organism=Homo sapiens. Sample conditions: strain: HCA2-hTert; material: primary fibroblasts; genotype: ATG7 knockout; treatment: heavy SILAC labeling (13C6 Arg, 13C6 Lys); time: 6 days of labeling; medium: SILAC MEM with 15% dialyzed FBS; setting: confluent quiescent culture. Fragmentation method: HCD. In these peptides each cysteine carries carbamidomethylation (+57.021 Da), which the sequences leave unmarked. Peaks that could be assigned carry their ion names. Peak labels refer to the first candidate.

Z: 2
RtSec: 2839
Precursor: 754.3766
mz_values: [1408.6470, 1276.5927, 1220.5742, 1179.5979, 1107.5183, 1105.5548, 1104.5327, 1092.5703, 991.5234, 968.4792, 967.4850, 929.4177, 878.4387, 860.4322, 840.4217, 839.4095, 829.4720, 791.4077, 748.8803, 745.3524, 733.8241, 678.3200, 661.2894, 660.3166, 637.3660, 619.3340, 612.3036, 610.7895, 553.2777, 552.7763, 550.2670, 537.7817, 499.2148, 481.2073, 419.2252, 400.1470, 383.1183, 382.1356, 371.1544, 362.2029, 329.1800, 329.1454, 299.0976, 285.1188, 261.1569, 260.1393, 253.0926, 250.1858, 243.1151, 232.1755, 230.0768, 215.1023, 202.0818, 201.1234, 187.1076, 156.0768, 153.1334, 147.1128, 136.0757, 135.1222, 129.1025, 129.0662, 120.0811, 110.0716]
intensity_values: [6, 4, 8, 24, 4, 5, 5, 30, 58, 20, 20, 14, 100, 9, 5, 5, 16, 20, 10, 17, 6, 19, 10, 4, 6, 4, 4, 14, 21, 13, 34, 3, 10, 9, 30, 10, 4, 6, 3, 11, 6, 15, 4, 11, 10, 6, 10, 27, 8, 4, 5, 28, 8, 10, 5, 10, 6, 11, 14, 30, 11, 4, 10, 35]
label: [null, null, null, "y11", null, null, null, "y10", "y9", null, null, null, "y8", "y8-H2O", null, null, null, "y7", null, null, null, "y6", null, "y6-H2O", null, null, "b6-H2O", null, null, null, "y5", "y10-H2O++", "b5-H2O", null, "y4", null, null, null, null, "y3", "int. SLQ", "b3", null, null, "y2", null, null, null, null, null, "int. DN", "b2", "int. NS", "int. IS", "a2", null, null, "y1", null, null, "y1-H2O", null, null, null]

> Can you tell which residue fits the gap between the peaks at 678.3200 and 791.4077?
The gap comes to 113.0877. The residue that fits is leucine or isoleucine (L/I), residue mass 113.0841.

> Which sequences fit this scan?
VDNSTISLQMGTNK (high, 99%)